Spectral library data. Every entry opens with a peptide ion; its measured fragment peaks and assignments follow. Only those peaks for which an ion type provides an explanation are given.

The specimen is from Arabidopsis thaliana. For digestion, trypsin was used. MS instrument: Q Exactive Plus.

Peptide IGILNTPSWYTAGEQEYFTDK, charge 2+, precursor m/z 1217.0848
> 171.113,10 = b2
> 216.098,10 = internal-NT
> 228.133,10 = internal-LN
> 262.139,6 = y2
> 284.196,40 = b3
> 311.169,7 = internal-LNT-H2O
> 329.181,13 = internal-LNT
> 363.186,13 = y3
> 398.240,9 = internal-GILN
> 510.257,19 = y4
> 594.359,14 = b6-H2O
> 595.344,19 = b6-NH3
> 612.372,8 = b6
> 673.322,15 = y5
> 802.362,9 = y6
> 930.418,12 = y7
> 1116.481,27 = y9
> 1187.516,21 = y10
> 1288.567,36 = y11
> 1451.631,31 = y12
> 1637.716,11 = y13
> 1803.766,9 = y15-H2O
> 1821.795,100 = y15
> 1922.851,16 = y16
> 2036.897,14 = y17
Match confidence: high, 99%

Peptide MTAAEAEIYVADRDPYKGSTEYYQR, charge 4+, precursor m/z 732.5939
> 201.087,38 = internal-AE
> 205.100,83 = a2
> 215.084,62 = b2-H2O
> 233.095,56 = b2
> 244.128,21 = internal-TAA
> 272.123,43 = internal-AAE
> 286.121,55 = b3-H2O
> 304.132,25 = b3
> 401.167,17 = internal-AEAE
> 566.274,37 = y9²⁺
> 629.302,23 = y4
> 696.331,95 = y11²⁺
> 831.894,42 = y13²⁺
> 859.399,20 = y6
> 875.412,21 = y22³⁺
> 899.094,20 = y23³⁺
> 924.928,45 = y15²⁺
> 946.425,19 = y7
> 974.463,52 = y16²⁺
> 1003.446,84 = y8
> 1055.996,100 = y17²⁺
> 1112.537,47 = y18²⁺
> 1131.548,19 = y9
> 1177.060,34 = y19²⁺
> 1212.581,27 = y20²⁺
> 1277.097,18 = y21²⁺
> 1391.659,25 = y11
Match confidence: high, 99%

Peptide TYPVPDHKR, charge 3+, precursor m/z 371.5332
> 110.072,2 = imm. H
> 136.076,17 = imm. Y
> 169.134,69 = internal-PV-CO
> 175.119,7 = y1
> 185.092,1 = internal-PD-CO
> 197.129,24 = internal-PV
> 213.087,2 = internal-PD
> 220.640,6 = y3²⁺
> 237.123,100 = a2
> 265.118,7 = b2
> 266.161,2 = internal-HK
> 303.213,2 = y2
> 317.674,5 = y5-H2O²⁺
> 326.680,17 = y5²⁺
> 350.146,1 = internal-PDH
> 376.216,2 = y6²⁺
> 423.246,1 = y3-NH3
> 424.742,2 = y7²⁺
> 440.273,16 = y3
> 478.241,2 = internal-PDHK
> 555.300,5 = y4
> 634.342,2 = y5-H2O
> 635.327,3 = y5-NH3
> 652.353,69 = y5
> 751.420,2 = y6
Match confidence: high, 99%